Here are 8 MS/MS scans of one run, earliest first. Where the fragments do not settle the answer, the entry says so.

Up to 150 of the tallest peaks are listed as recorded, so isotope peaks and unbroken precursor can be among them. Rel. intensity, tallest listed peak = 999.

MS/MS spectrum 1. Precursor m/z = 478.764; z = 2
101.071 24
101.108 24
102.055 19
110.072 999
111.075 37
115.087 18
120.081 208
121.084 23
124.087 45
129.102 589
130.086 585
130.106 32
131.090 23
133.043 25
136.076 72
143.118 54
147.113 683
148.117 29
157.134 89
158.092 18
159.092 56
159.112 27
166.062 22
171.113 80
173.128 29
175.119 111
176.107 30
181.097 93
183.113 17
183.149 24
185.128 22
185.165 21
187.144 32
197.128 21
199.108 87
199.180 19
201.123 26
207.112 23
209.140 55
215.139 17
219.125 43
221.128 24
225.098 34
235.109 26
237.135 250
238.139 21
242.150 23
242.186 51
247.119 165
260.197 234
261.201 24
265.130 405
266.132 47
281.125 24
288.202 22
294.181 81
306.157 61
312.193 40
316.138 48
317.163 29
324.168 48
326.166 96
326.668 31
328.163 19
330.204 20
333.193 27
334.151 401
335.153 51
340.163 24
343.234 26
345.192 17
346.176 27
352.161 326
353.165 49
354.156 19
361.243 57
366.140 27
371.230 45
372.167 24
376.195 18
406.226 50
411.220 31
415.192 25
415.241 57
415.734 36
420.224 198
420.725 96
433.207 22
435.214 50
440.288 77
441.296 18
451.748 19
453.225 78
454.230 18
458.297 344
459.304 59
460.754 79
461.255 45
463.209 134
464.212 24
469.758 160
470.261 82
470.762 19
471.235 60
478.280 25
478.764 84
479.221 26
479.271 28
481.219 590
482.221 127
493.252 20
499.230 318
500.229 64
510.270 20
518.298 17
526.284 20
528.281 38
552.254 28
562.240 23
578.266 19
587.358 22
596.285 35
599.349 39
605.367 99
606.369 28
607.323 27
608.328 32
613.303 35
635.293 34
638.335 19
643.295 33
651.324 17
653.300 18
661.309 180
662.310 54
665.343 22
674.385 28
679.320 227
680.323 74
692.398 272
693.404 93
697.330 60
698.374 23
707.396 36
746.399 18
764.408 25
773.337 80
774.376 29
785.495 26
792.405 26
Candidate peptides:
1. [Formyl]-VHSFPTLK 90%
Fragment annotation:
- 101.11: imm K
- 110.07: imm H
- 111.08: imm H isotope
- 120.08: imm F
- 121.08: imm F isotope
- 129.10: y1-H2O
- 130.09: y1-NH3
- 130.11: y1-H2O isotope
- 131.09: y1-NH3 isotope
- 147.11: y1
- 148.12: y1 isotope
- 171.11: internal PT-CO
- 181.10: internal PT-H2O
- 187.14: internal TL-CO
- 197.13: internal TL-H2O
- 199.11: internal PT
- 207.11: internal SF-CO
- 215.14: internal TL
- 225.10: internal HS
- 235.11: internal SF
- 237.14: a2
- 238.14: a2 isotope
- 242.19: y2-H2O
- 247.12: b2-H2O
- 260.20: y2
- 261.20: y2 isotope
- 265.13: b2
- 266.13: b2 isotope
- 294.18: y5-H2O++
- 312.19: internal PTL
- 324.17: a3
- 328.16: internal FPT-H2O
- 334.15: b3-H2O
- 335.15: b3-H2O isotope
- 340.16: b6-H2O++
- 343.23: y3-H2O
- 346.18: internal FPT
- 352.16: b3
- 353.17: b3 isotope
- 354.16: internal HSF-H2O
- 361.24: y3
- 372.17: internal HSF
- 406.23: y7-H2O++
- 433.21: internal SFPT
- 440.29: y4-H2O
- 441.30: y4-H2O isotope
- 458.30: y4
- 459.30: y4 isotope
- 469.76: precursor-H2O++
- 470.26: precursor-H2O++ isotope
- 470.76: precursor-H2O++ 2nd isotope
- 471.24: a4
- 478.76: precursor++
- 481.22: b4-H2O
- 482.22: b4-H2O isotope
- 499.23: b4
- 500.23: b4 isotope
- 587.36: y5-H2O
- 596.29: b5
- 605.37: y5
- 606.37: y5 isotope
- 674.39: y6-H2O
- 679.32: b6-H2O
- 680.32: b6-H2O isotope
- 692.40: y6
- 693.40: y6 isotope
- 697.33: b6
- 792.41: b7-H2O

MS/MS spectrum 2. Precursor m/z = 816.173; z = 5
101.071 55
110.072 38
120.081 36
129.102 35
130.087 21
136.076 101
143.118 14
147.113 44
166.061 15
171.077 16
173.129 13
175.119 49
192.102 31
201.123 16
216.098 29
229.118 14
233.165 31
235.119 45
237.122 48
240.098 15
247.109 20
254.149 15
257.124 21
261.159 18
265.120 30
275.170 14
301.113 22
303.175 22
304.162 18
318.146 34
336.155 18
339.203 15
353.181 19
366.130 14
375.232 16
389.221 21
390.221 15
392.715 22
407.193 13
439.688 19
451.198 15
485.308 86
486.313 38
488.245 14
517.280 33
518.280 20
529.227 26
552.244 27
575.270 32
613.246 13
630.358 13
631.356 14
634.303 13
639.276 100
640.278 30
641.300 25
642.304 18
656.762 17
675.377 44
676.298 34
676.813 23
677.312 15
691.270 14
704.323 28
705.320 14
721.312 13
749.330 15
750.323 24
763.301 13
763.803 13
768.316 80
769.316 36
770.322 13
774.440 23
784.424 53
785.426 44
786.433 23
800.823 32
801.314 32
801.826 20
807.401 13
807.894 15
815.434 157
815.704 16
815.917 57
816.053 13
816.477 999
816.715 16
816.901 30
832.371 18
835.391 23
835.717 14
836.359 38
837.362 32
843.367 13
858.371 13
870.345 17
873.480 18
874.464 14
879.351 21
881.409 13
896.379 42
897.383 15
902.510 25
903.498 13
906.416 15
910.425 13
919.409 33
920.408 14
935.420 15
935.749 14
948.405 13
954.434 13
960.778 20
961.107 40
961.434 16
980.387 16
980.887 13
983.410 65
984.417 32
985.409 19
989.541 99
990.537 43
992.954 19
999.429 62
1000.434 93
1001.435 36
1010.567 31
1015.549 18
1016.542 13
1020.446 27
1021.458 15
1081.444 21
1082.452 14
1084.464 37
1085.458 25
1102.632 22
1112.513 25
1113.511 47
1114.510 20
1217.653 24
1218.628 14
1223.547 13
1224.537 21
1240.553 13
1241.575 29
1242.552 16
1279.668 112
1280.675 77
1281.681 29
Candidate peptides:
1. YTAAPHPLLSLDPHFSHDGTSSGDSSSGGLTSQESTM[Oxidation]ER via the M+1 peak 90%
Fragment annotation:
- 101.07: imm Q
- 110.07: imm H
- 120.08: imm F
- 136.08: imm Y
- 175.12: y1
- 237.12: a2
- 247.11: b2-H2O
- 265.12: b2
- 304.16: y2
- 318.15: b3-H2O
- 336.16: b3
- 407.19: b4
- 439.69: y7-H2O++
- 451.20: y3
- 488.25: y4-CH4SO
- 517.28: b10-H2O++
- 552.24: y4
- 639.28: y5
- 640.28: y5 isotope
- 641.30: b6
- 642.30: b6 isotope
- 704.32: y6-CH4SO
- 768.32: y6
- 769.32: y6 isotope
- 770.32: y6 2nd isotope
- 835.39: b24+++
- 879.35: y7-NH3
- 896.38: y7
- 897.38: y7 isotope
- 919.41: y8-CH4SO
- 920.41: y8-CH4SO isotope
- 983.41: y8
- 984.42: y8 isotope
- 1084.46: y9
- 1279.67: b12
- 1280.68: b12 isotope
- 1281.68: b12 2nd isotope

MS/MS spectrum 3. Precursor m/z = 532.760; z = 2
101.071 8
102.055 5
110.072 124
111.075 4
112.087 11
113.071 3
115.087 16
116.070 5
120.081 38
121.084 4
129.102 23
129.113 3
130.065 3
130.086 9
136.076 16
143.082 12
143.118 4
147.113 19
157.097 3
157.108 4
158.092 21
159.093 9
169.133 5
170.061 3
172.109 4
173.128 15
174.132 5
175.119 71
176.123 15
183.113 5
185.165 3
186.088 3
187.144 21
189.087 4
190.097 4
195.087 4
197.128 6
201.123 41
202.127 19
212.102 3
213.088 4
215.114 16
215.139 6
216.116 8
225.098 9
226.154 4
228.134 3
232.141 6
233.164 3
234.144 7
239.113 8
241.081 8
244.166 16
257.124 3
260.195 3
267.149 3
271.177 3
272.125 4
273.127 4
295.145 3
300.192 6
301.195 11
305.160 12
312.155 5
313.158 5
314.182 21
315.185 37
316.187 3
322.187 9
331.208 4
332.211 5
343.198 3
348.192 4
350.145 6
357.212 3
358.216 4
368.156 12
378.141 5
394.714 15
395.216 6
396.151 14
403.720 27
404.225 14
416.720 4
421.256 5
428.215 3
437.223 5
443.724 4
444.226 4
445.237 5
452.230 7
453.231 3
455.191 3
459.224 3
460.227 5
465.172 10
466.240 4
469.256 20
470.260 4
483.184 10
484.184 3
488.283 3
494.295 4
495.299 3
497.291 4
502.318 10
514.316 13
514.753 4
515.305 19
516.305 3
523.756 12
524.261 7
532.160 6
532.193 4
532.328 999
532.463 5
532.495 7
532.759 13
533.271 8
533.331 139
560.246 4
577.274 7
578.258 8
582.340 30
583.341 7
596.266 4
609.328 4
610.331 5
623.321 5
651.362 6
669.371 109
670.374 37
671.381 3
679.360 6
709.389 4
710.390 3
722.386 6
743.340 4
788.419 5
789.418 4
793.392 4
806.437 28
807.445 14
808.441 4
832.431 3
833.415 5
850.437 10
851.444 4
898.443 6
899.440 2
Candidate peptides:
1. [Formyl]-ETHSLFFR 85%
2. ET[Formyl]HSLFFR 5%
Fragment annotation under the best match:
- 102.06: imm E
- 110.07: imm H
- 111.08: imm H isotope
- 112.09: imm R-NH3
- 120.08: imm F
- 121.08: imm F isotope
- 129.11: imm R
- 157.11: y1-H2O
- 158.09: y1-NH3
- 173.13: internal SL-CO
- 174.13: internal SL-CO isotope
- 175.12: y1
- 176.12: y1 isotope
- 183.11: internal SL-H2O
- 201.12: internal SL
- 225.10: internal HS
- 239.11: internal TH
- 241.08: b2-H2O
- 267.15: internal FF-CO
- 295.15: internal FF
- 305.16: y2-NH3
- 322.19: y2
- 348.19: internal SLF
- 368.16: a3
- 378.14: b3-H2O
- 394.71: y6-H2O++
- 395.22: y6-H2O++ isotope
- 396.15: b3
- 403.72: y6++
- 404.23: y6++ isotope
- 445.24: y7-H2O++
- 452.23: y3-NH3
- 453.23: y3-NH3 isotope
- 455.19: a4
- 465.17: b4-H2O
- 469.26: y3
- 470.26: y3 isotope
- 483.18: b4
- 484.18: b4 isotope
- 523.76: precursor-H2O++
- 524.26: precursor-H2O++ isotope
- 532.76: precursor++
- 578.26: b5-H2O
- 582.34: y4
- 583.34: y4 isotope
- 596.27: b5
- 651.36: y5-H2O
- 669.37: y5
- 670.37: y5 isotope
- 671.38: y5 2nd isotope
- 743.34: b6
- 788.42: y6-H2O
- 789.42: y6-H2O isotope
- 806.44: y6
- 807.45: y6 isotope
- 808.44: y6 2nd isotope

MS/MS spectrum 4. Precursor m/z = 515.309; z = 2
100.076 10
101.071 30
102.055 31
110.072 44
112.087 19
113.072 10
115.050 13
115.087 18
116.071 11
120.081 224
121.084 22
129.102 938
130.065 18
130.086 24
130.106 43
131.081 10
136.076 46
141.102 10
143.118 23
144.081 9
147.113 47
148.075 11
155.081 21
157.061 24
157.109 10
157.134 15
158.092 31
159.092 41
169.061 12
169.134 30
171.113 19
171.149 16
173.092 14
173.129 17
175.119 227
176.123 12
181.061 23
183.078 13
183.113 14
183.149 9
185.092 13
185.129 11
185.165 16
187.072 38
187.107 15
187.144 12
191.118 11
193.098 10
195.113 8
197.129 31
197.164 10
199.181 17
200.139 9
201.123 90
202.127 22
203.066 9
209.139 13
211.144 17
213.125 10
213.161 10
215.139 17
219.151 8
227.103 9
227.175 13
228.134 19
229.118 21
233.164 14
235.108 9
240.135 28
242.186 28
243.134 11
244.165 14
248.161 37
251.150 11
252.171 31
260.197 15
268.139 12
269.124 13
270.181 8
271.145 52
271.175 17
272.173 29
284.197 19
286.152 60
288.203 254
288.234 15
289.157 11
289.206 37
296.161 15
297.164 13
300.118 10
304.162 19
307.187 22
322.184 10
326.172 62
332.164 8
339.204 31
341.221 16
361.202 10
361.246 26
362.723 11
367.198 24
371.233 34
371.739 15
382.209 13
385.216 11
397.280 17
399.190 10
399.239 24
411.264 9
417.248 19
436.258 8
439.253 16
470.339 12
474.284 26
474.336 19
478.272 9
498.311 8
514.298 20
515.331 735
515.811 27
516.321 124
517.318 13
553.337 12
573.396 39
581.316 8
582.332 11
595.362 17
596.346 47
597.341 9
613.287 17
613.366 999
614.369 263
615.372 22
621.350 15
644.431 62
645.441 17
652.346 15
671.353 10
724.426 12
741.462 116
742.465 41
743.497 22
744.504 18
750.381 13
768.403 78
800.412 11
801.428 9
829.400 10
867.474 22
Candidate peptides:
1. [Formyl]-FLKPVELR 85%
Fragment annotation:
- 102.06: imm E
- 112.09: imm R-NH3
- 120.08: imm F
- 121.08: imm F isotope
- 148.08: a1
- 157.11: y1-H2O
- 158.09: y1-NH3
- 169.13: internal PV-CO
- 175.12: y1
- 176.12: y1 isotope
- 197.13: internal PV
- 201.12: internal VE-CO
- 202.13: internal VE-CO isotope
- 215.14: internal EL-CO
- 229.12: internal VE
- 242.19: internal LK
- 243.13: internal EL
- 271.15: b2-H2O
- 271.18: y2-NH3
- 288.20: y2
- 289.16: b2
- 289.21: y2 isotope
- 307.19: b5++
- 326.17: internal PVE
- 362.72: y6-NH3++
- 371.23: y6++
- 371.74: y6++ isotope
- 399.24: b3-H2O
- 417.25: b3
- 439.25: internal PVEL
- 498.31: y4-H2O
- 595.36: b5-H2O
- 596.35: b5-NH3
- 613.37: b5
- 614.37: b5 isotope
- 615.37: b5 2nd isotope
- 724.43: y6-NH3
- 741.46: y6
- 742.47: y6 isotope

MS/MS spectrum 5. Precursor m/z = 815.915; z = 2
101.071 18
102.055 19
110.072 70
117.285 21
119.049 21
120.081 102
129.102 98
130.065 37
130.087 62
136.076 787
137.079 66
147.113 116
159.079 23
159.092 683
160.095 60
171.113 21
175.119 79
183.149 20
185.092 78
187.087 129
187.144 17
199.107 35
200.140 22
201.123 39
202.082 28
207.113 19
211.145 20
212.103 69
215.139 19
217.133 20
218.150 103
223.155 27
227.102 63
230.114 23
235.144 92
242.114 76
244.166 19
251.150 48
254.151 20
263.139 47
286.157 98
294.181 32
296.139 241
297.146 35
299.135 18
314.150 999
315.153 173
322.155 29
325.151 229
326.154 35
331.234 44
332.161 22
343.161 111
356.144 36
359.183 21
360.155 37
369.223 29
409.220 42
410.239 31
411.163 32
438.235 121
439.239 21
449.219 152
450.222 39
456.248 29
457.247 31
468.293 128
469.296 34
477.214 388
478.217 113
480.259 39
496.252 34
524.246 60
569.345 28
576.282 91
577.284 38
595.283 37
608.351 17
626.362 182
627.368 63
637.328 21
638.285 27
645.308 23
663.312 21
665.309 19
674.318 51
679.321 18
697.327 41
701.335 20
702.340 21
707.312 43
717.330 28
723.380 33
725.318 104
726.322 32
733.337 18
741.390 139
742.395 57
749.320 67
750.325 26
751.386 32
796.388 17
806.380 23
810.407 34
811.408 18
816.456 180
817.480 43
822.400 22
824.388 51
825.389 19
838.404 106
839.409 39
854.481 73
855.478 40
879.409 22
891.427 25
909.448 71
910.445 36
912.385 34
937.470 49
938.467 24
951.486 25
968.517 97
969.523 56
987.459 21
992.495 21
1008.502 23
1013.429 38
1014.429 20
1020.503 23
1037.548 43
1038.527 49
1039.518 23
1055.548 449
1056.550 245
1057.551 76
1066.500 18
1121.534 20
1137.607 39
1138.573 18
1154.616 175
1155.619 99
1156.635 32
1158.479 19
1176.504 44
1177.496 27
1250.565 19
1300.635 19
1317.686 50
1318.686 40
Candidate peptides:
1. [Formyl]-VWYVSNIDGTHIAK 90%
Fragment annotation:
- 110.07: imm H
- 129.10: y1-H2O
- 130.09: y1-NH3
- 136.08: imm Y
- 137.08: imm Y isotope
- 147.11: y1
- 159.09: imm W
- 160.10: imm W isotope
- 200.14: y2-H2O
- 201.12: y2-NH3
- 202.08: internal SN
- 218.15: y2
- 223.16: internal HI-CO
- 235.14: internal YV-CO
- 251.15: internal HI
- 263.14: internal YV
- 286.16: a2
- 296.14: b2-H2O
- 297.15: b2-H2O isotope
- 314.15: b2
- 315.15: b2 isotope
- 331.23: y3
- 343.16: internal NID
- 409.22: internal GTHI
- 411.16: internal DGTH
- 449.22: a3
- 450.22: a3 isotope
- 468.29: y4
- 469.30: y4 isotope
- 477.21: b3
- 478.22: b3 isotope
- 569.35: y5
- 576.28: b4
- 577.28: b4 isotope
- 608.35: y6-H2O
- 626.36: y6
- 627.37: y6 isotope
- 645.31: b5-H2O
- 663.31: b5
- 723.38: y7-H2O
- 741.39: y7
- 742.40: y7 isotope
- 854.48: y8
- 855.48: y8 isotope
- 951.49: y9-NH3
- 968.52: y9
- 969.52: y9 isotope
- 987.46: b8-H2O
- 1037.55: y10-H2O
- 1038.53: y10-NH3
- 1055.55: y10
- 1056.55: y10 isotope
- 1057.55: y10 2nd isotope
- 1154.62: y11
- 1155.62: y11 isotope
- 1317.69: y12
- 1318.69: y12 isotope

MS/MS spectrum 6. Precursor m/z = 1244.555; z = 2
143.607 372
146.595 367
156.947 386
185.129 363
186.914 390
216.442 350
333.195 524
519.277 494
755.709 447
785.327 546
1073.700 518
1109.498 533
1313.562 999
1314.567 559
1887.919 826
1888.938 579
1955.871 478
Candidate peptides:
1. NEDNSQLEMLGFSADSTEWWK via the M+1 peak 55%
Fragment annotation:
- 333.20: y2
- 519.28: y3
- 1109.50: y9
- 1313.56: y11
- 1314.57: y11 isotope

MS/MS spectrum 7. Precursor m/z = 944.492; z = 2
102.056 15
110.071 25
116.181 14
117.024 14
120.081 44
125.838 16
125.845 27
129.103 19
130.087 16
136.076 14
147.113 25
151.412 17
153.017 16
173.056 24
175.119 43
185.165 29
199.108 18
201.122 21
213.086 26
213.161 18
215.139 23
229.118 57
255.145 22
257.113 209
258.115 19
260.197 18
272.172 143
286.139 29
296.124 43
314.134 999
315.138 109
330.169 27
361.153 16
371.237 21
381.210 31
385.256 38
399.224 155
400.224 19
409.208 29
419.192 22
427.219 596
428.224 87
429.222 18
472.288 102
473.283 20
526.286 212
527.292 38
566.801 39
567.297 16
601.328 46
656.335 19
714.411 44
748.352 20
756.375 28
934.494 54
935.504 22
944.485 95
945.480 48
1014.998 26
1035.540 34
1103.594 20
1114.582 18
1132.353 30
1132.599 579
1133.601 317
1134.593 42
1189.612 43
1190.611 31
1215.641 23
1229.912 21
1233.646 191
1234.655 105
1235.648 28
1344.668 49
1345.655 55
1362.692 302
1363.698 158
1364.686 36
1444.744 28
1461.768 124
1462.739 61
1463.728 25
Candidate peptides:
1. [Formyl]-LDGLVETPTGYIESLPR 90%
Fragment annotation:
- 102.06: imm E
- 136.08: imm Y
- 173.06: internal DG
- 175.12: y1
- 185.17: internal LV-CO
- 199.11: internal TP
- 201.12: internal SL
- 213.16: internal LV
- 229.12: a2
- 255.15: y2-NH3
- 257.11: b2
- 258.12: b2 isotope
- 272.17: y2
- 286.14: a3
- 296.12: b3-H2O
- 314.13: b3
- 315.14: b3 isotope
- 385.26: y3
- 399.22: a4
- 400.22: a4 isotope
- 409.21: b4-H2O
- 419.19: internal PTGY
- 427.22: b4
- 428.22: b4 isotope
- 472.29: y4
- 526.29: b5
- 527.29: b5 isotope
- 566.80: y10++
- 567.30: y10++ isotope
- 601.33: y5
- 714.41: y6
- 756.38: b7
- 934.49: y8
- 935.50: y8 isotope
- 944.49: precursor++
- 1035.54: y9
- 1114.58: y10-H2O
- 1132.60: y10
- 1133.60: y10 isotope
- 1215.64: y11-H2O
- 1233.65: y11
- 1234.66: y11 isotope
- 1235.65: y11 2nd isotope
- 1344.67: y12-H2O
- 1345.66: y12-NH3
- 1362.69: y12
- 1363.70: y12 isotope
- 1444.74: y13-NH3
- 1461.77: y13

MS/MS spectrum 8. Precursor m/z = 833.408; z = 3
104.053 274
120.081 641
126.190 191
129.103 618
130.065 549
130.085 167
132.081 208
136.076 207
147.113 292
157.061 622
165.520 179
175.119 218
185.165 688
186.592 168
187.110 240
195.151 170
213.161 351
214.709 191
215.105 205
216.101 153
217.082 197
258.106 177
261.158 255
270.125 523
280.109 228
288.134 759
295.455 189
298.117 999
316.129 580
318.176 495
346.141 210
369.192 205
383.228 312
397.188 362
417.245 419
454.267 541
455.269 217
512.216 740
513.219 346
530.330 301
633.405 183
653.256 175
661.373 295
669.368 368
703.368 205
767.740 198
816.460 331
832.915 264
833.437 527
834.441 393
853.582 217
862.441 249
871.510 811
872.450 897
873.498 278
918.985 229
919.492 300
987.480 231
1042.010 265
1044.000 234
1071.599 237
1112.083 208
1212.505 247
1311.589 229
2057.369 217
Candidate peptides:
1. EWVDMIEDAAHETVPIMLVGNK via the M+1 peak 99%
Fragment annotation:
- 104.05: imm M
- 129.10: y1-H2O
- 130.09: y1-NH3
- 147.11: y1
- 261.16: y2
- 288.13: a2
- 298.12: b2-H2O
- 316.13: b2
- 318.18: y3
- 346.14: internal VDM
- 397.19: b3-H2O
- 417.25: y4
- 455.27: internal PIML
- 512.22: b4-H2O
- 513.22: b4-H2O isotope
- 530.33: y5
- 661.37: y6
- 669.37: y12++
- 862.44: y16++
- 871.51: y8
- 918.99: y17++
- 919.49: y17++ isotope
- 1042.01: y19++

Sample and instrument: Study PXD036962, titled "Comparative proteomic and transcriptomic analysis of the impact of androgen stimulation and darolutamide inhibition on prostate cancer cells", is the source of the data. Sample organism: Homo sapiens. Sample details: strain: VCaP; material: prostate cancer cell line. The peptides come from proteins digested with trypsin. Peptides were fragmented with HCD and the spectra were recorded on Q Exactive Plus.